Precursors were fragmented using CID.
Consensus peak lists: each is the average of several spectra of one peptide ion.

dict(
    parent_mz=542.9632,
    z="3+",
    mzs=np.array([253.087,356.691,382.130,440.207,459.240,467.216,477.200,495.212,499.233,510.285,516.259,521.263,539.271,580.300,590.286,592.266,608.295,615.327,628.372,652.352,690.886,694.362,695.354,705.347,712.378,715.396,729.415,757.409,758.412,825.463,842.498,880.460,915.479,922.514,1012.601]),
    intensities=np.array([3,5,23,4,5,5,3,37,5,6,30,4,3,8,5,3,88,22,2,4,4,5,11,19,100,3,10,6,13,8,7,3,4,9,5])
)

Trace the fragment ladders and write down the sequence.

A neutral mass of 1625.868 Da follows from the precursor at m/z 542.9632 with charge 3+.

Start at 19.018 (water plus a proton) and follow the y series from the C-terminus:
y? 459.240: +440.222 = a gap, left open
y? 516.259: +57.019 = G
y? 615.327: +99.068 = V
y? 712.378: +97.051 = P
y? 825.463: +113.085 = L/I
y? 922.514: +97.051 = P
Last y -> MH+ (whole peptide): 704.36 = a gap, left open

b series, reading in from the N-terminus, initial value a proton (1.007):
b2 253.087: +252.080 = possibly D + H (order not shown)
b3 382.130: +129.043 = E
b4 495.212: +113.082 = L/I
b5 608.295: +113.083 = L/I
b6 705.347: +97.052 = P
b8 915.479: +210.132 = possibly L/I + P (order not shown)

These singly charged ions give only part of the sequence: <gap 252.080>ELLPPLPVG<gap 440.222>. Leu and Ile weigh the same, so both are written L.

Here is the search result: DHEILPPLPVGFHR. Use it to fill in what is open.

252.080: DH, 252.086 by calculation
440.222: FHR, 440.228 by calculation
Peptide mass: 1625.868 Da (calculated).

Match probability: 99%
Fragment assignments: 712.378 [y6], 608.295 [b5], 495.212 [b4], 516.259 [y4], 382.130 [b3], 615.327 [y5], 705.347 [b6], 695.354 [y6-NH3], 922.514 [y8], 825.463 [y7], 580.300 [a5], 510.285 [y9^2+], 499.233 [y4-NH3], 467.216 [a4], 356.691 [y6^2+], 459.240 [y3], 590.286 [b5-H2O], 915.479 [b8], 253.087 [b2], 477.200 [b4-H2O]